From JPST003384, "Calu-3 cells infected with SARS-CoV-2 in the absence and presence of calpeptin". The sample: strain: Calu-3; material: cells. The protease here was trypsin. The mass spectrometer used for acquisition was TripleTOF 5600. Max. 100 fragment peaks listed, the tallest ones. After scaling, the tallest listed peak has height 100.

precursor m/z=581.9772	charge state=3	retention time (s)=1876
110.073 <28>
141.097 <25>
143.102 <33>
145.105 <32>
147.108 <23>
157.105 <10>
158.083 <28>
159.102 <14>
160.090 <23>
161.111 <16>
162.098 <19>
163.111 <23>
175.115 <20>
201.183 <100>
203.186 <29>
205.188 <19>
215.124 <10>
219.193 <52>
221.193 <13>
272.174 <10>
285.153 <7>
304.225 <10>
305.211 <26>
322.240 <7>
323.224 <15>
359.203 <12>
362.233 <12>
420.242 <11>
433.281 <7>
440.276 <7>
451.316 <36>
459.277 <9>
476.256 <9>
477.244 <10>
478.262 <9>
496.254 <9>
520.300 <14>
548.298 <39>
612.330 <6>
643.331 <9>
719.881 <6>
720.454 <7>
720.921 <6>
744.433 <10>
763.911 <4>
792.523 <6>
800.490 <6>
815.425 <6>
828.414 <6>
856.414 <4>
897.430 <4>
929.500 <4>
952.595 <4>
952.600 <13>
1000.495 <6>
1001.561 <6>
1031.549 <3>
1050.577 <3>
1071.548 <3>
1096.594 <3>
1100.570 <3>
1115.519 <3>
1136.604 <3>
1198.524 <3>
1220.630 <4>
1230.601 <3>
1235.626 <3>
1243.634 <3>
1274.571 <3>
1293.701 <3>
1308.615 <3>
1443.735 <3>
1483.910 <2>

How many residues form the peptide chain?
It contains 14 residues.

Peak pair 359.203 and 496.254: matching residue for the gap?
The interval measures 137.051 and matches histidine (H), residue mass 137.059.

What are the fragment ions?
272.174 (y2 +PR), 359.203 (y3 +S), 496.254 (y4 +H), 643.331 (y5 +F), 828.414 (y7 +NA), 1000.495 (y9 +AT), 420.242 (b1 +[+304.2054]-D), 548.298 (b3 +GA), 744.433 (b5 +PV), 520.300 (a3), 110.073 (immonium H), 305.211 (cleaved tag)

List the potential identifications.
[+304.2054]-DGAPVATNAFHSPR (confidence 0.99)

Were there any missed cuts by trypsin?
There are none.

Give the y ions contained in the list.
y2, y3, y4, y5, y7 and y9.

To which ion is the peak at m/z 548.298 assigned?
Assignment for m/z 548.298: b3, i.e. the first 3 residues (DGA), charge 1+.

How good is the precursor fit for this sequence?
Calculated m/z 581.9742 implies an error of +5.2 ppm.